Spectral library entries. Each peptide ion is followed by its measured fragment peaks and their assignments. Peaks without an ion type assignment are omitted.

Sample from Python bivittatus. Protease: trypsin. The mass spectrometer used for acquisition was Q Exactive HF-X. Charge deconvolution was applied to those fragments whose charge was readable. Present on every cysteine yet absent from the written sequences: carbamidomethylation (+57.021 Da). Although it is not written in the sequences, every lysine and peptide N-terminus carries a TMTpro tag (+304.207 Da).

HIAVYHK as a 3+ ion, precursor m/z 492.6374
110.072	58	imm(H)
136.076	22	imm(Y)
221.640	12	b1^2
273.135	4	internal YH-28
294.693	35	y2^2
301.130	8	internal YH
305.214	23	cleaved tag
414.278	12	a1
442.273	93	b1
451.320	71	y1
527.362	10	a2
555.357	58	b2
588.379	36	y2
598.398	3	a3
626.394	100	b3
697.467	14	a4
725.462	34	b4
751.442	26	y3
850.509	5	y4
888.527	11	b5
921.548	7	y5
1034.629	3	y6
1475.904	3	parent
Probability: 99%

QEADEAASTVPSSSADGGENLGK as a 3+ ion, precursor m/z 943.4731
245.077	13	internal DE
305.214	5	cleaved tag
316.114	8	internal EAD
433.273	9	b1
451.320	14	y1
508.341	51	y2
545.221	9	internal PSSSAD
562.316	11	b2
621.425	15	y3
633.352	28	b3
735.468	17	y4
748.379	44	b4
849.426	4	a5
859.412	6	b5-18
864.511	5	y5
877.422	99	b5
921.532	7	y6
930.448	7	b6-18
948.459	100	b6
978.554	23	y7
1019.496	47	b7
1088.517	13	b8-18
1093.583	13	y8
1106.528	10	b8
1164.623	7	y9
1189.565	36	b9-18
1207.576	8	b9
1251.649	6	y10
1288.635	24	b10-18
1306.643	10	b10
1504.748	16	y13-18
1522.766	77	y13
Probability: 99%

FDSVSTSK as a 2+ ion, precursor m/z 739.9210
305.214	12	cleaved tag
424.288	6	a1
451.320	13	y1
452.283	11	b1
538.352	13	y2
567.310	29	b2
636.330	2	b3-18
639.400	12	y3
654.342	17	b3
726.432	28	y4
735.400	4	b4-18
753.410	20	b4
822.431	3	b5-18
825.500	6	y5
840.443	10	b5
912.534	17	y6
923.480	5	b6-18
941.492	5	b6
1010.512	3	b7-18
1027.559	7	y7
1028.521	3	b7
1478.834	100	parent
Probability: 99%

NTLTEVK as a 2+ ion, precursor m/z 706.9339
305.214	46	cleaved tag
419.257	43	b1
451.320	100	y1
520.305	41	b2
550.388	43	y2
605.395	14	a3
633.389	39	b3
679.430	26	y3
734.436	29	b4
780.479	48	y4
845.465	15	b5-18
863.479	77	b5
893.564	18	y5
962.547	52	b6
994.611	19	y6
Probability: 99%

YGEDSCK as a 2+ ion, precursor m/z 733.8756
305.214	14	cleaved tag
440.283	9	a1
451.320	11	y1
468.278	17	b1
525.299	4	b2
611.351	7	y2
626.347	2	a3
654.342	8	b3
698.382	26	y3
724.870	2	parent-18^2
769.369	28	b4
813.410	8	y4
856.400	5	b5
942.451	2	y5
988.436	3	a6
999.474	17	y6
1016.430	6	b6
1466.743	100	parent
Probability: 99%